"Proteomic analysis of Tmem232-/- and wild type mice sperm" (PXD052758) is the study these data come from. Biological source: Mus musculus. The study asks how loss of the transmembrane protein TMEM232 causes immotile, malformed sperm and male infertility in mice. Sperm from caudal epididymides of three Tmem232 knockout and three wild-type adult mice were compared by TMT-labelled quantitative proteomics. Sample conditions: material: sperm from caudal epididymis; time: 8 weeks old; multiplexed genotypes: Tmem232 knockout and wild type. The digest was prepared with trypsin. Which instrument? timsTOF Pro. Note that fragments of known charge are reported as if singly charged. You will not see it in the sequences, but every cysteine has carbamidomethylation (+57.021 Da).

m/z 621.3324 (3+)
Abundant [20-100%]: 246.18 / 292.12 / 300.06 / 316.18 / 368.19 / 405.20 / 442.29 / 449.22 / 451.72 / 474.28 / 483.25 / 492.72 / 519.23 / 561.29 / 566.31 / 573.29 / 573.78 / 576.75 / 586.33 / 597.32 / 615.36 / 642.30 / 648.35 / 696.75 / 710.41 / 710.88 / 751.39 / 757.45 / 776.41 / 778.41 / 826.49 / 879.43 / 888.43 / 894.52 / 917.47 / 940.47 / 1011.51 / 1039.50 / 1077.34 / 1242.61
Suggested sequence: KFCLQYGAALIYTSVK
Match confidence: highly likely, 90%
Modified residues: only the fixed ones
Molecular formula: C87H136N20O23S
Precursor mass error: -2.9 ppm
Matched intensity: 31%
Cleavages seen: 6 of 15
From protein: Cytoplasmic dynein 1 light intermediate chain 1 (Dync1li1, Q8R1Q8)
Location: 273-288
Precursor neutral mass: 1860.975 Da
What each peak is:
mz,ion
246.18,y2
316.18,y3-NH3
449.22,b7++
474.28,y9-H2O++
597.32,y5
648.35,y12-H2O++
710.41,y6
879.43,b7-H2O
894.52,y8
1011.51,a9
1039.50,b9